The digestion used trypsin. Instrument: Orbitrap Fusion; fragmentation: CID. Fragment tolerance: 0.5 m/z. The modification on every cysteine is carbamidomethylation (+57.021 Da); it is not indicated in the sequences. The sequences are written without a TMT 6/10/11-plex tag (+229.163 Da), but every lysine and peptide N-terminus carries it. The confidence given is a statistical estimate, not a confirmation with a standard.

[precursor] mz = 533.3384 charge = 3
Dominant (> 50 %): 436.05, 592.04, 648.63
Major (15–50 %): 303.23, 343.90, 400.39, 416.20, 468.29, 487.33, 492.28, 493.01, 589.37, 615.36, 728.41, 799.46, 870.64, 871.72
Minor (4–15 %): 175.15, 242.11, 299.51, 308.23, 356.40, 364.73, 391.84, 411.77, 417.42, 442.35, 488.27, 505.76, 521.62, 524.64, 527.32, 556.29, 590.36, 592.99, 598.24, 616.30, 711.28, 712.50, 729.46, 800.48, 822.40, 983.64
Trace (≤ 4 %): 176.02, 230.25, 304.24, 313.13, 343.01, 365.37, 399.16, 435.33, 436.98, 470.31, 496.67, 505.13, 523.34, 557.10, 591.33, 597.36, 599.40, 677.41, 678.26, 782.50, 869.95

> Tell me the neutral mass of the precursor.
1596.993 Da. Working: subtract the proton mass 1.00728 from the m/z, then multiply by 3.

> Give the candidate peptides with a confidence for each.
LVFPLALQALQR - very high

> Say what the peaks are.
y1	175.15
y2	303.23
y3	416.20
y4	487.33
y5	615.36
y6	728.41
y6++	364.73
y7++	400.39
b2	442.35
b3	589.37
b4++	343.90
b6	870.64
b6++	436.05
b7	983.64
b7++	492.28
b8++	556.29
b9++	592.04
b10++	648.63
b11++	712.50
y4-NH3	470.31
y5-H2O	597.36
y7 or b5	799.46
y4 13C	488.27
b3 13C	590.36
y5 13C	616.30
y6 13C	729.46

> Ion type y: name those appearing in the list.
y1, y2, y3, y4, y5, y6 and y7.

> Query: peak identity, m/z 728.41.
m/z 728.41: y6, the last 6 residues (LQALQR), charge 1+.

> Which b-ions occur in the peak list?
b2, b3, b4, b6, b7, b8, b9, b10 and b11.